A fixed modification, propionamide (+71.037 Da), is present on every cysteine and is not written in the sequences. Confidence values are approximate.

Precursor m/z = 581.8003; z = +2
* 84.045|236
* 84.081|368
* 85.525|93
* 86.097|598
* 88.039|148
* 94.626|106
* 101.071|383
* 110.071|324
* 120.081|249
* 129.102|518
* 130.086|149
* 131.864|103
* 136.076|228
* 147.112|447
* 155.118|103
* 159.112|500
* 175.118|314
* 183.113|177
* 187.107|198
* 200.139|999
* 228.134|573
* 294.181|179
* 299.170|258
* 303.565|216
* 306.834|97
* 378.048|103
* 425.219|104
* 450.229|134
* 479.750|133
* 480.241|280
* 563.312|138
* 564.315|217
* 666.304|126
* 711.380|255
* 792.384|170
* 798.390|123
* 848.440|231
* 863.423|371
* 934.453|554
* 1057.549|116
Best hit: SVQHFAQAFK
Assignment confidence: fairly high, 90%
Could also be: n/a
Mods: none; Molecular formula: C54H79N15O14; Calculated mass: 1161.5931 Da; Precursor error: -6.1 ppm; Explained intensity: 44%; Cleavages seen: 7 of 9; Source protein: WW domain-containing oxidoreductase (WWOX, A0AAA9SXP0); Location: 189-198; Species: Bos taurus; Observed mass: 1161.586 Da; Order not fixed by the main ion series: S1-V2, A6-Q7
Peak annotations:
129.102 → y1-H2O
159.112 → a2
147.112 → y1
101.071 → Q immonium
84.081 → K-NH3 immonium
110.071 → H immonium
480.241 → y8-NH3^2+
711.380 → y6
120.081 → F immonium
84.045 → Q-NH3 immonium
848.440 → y7
564.315 → y5
187.107 → b2
294.181 → y2
130.086 → y1-NH3
798.390 → b7

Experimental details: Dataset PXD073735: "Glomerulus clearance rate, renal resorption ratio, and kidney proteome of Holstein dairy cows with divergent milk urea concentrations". Biological source: Bos taurus. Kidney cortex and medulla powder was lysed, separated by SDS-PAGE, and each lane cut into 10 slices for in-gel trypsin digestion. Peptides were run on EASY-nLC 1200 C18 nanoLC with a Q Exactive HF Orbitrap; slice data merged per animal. The sample: strain: German Holstein; material: kidney cortex and medulla; medium: total mixed ration, 15% crude protein. Enzyme used for proteolysis: trypsin. The instrument in this experiment was Q Exactive HF.